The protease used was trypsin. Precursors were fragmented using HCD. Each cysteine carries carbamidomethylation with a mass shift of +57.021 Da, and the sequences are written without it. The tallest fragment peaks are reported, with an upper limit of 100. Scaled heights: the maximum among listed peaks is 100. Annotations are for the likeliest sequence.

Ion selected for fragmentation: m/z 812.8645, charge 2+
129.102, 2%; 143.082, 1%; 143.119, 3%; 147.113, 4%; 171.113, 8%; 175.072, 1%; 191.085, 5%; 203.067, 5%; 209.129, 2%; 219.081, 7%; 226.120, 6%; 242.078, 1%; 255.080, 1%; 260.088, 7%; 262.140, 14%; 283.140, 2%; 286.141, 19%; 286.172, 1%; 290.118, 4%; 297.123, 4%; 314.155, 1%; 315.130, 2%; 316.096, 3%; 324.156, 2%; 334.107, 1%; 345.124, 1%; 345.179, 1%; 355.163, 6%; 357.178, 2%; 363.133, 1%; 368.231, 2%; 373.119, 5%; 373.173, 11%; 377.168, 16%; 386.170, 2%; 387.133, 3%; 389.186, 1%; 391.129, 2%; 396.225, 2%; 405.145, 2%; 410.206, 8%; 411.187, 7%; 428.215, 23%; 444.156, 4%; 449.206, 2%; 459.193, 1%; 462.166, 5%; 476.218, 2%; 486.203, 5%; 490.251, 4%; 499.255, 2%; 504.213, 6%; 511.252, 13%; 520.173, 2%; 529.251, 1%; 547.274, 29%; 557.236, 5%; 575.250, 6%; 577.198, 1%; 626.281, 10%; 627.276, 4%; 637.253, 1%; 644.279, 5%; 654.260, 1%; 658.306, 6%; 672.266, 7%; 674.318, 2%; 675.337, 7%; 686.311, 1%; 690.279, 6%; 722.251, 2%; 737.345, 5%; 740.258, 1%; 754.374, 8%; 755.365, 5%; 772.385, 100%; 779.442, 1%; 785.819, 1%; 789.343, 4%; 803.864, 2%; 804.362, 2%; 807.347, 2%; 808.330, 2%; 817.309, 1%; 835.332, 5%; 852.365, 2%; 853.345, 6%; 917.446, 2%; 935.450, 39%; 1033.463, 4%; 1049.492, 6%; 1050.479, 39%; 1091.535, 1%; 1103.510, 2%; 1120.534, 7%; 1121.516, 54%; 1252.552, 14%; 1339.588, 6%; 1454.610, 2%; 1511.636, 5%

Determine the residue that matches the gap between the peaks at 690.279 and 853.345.
Gap: 163.066 | Match: tyrosine (Y) | Residue mass: 163.063

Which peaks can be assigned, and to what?
- y(1) +K, 147.11
- y(2) +D, 262.14
- y(3) +D, 377.17
- y(4) +L, 490.25
- y(5) +G, 547.27
- y(6) +Q, 675.34
- y(7) +P, 772.39
- y(8) +Y, 935.45
- y(9) +N[Deamidated], 1050.48
- y(10) +A, 1121.52
- y(11) +M, 1252.55
- y(12) +S, 1339.59
- y(13) +D, 1454.61
- y(14) +G, 1511.64
- b(2) +LG, 171.11
- b(3) +D, 286.14
- b(4) +S, 373.17
- b(5) +M, 504.21
- b(6) +A, 575.25
- b(7) +N[Deamidated], 690.28
- b(8) +Y, 853.35
- y(1)-H2O, 129.10
- y(6)-NH3, 658.31
- y(7)-H2O, 754.37
- y(7)-NH3, 755.37
- y(8)-H2O, 917.45
- y(10)-H2O, 1103.51
- b(4)-H2O, 355.16
- b(5)-H2O, 486.20
- b(6)-H2O, 557.24
- b(7)-H2O, 672.27
- b(8)-H2O, 835.33
- a(2), 143.12
- a(4), 345.18
- a(5), 476.22
- prec-H2O++, 803.86
- int(DS-CO), 175.07
- int(SM-CO), 191.09
- int(DS), 203.07
- int(SM), 219.08
- int(PQ), 226.12
- int(GDS-H2O), 242.08
- int(GDS), 260.09
- int(PQG), 283.14
- int(SMA), 290.12
- int(DSM-H2O), 316.10
- int(DSM), 334.11
- int(YPQ), 389.19
- int(GDSM), 391.13
- int(PQGL), 396.23
- int(DSMA), 405.15
- int(PQGLD), 511.25
- int(PQGLDD), 626.28
- prec-H2O++ 13C, 804.36

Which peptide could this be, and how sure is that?
1. LGDSMAN[Deamidated]YPQGLDDK, 0.99

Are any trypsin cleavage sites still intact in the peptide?
Zero missed sites.

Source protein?
Neuritin (NRN1, Q9NPD7), residues 45 to 59.

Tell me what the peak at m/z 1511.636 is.
m/z 1511.636 = y(14); the last 14 residues (GDSMANYPQGLDDK), charge 1+.

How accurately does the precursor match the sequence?
The error is +3.6 ppm, given a calculated m/z of 812.8616.